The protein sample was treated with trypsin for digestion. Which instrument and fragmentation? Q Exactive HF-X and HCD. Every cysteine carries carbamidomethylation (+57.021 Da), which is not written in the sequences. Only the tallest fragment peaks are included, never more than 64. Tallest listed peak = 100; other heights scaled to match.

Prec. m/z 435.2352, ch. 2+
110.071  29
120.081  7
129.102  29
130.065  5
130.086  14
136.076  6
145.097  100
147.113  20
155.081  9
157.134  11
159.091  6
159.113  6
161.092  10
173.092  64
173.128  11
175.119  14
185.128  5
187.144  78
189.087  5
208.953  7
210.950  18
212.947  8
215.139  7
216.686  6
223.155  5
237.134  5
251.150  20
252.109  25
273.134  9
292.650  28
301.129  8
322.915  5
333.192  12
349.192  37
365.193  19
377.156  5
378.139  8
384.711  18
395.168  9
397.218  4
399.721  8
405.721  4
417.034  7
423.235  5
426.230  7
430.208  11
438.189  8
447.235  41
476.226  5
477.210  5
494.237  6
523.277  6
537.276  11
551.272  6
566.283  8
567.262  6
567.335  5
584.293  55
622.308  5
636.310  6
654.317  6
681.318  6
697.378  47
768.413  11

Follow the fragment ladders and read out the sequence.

Precursor at m/z 435.2352 and 2+, hence neutral mass 868.456 Da.

y fragments, read from the C-terminus, starting with one water and one proton (19.018):
y1 147.113: +128.095 = K
y2 333.192: +186.079 = W
y3 447.235: +114.043 = N
y4 584.293: +137.058 = H
y5 697.378: +113.085 = L/I
y6 768.413: +71.035 = A
Step from the final y ion to the whole peptide (MH+): 101.05 = T

The b-ion series, read from the N-terminus, with a start of 1.007 (one proton):
b2 173.092: +172.085 = a gap that may be A + T (this step gives no order)
b4 423.235: +250.143 = a gap that may be H + L/I (this step gives no order)
b5 537.276: +114.041 = N
Subtracting water and the last b ion from MH+: 314.18 = a gap that may be K + W (this step gives no order)

The matched peptide reads TALHNWK and has a calculated mass of 868.456 Da. The masses do not tell L from I, so that choice is not read from the ladders.

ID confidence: 0.99
Annotation: y1 = 147.11; y2 = 333.19; y3 = 447.24; y4 = 584.29; y4++ = 292.65; y5 = 697.38; y5++ = 349.19; y6 = 768.41; y6++ = 384.71; b2 = 173.09; b4 = 423.24; b5 = 537.28; y1-H2O = 129.10; y1-NH3 = 130.09; y3-NH3 = 430.21; y4-H2O = 566.28; y4-NH3 = 567.26; b2-H2O = 155.08; a2 = 145.10; parent-H2O++ = 426.23; int(AL-CO) = 157.13; int(AL) = 185.13; int(LH-CO) = 223.16; int(LH) = 251.15; int(HN) = 252.11; int(NW-CO) = 273.13; int(NW) = 301.13; int(LHN) = 365.19; int(HNW) = 438.19; int(LHNW) = 551.27; imm H = 110.07; imm W = 159.09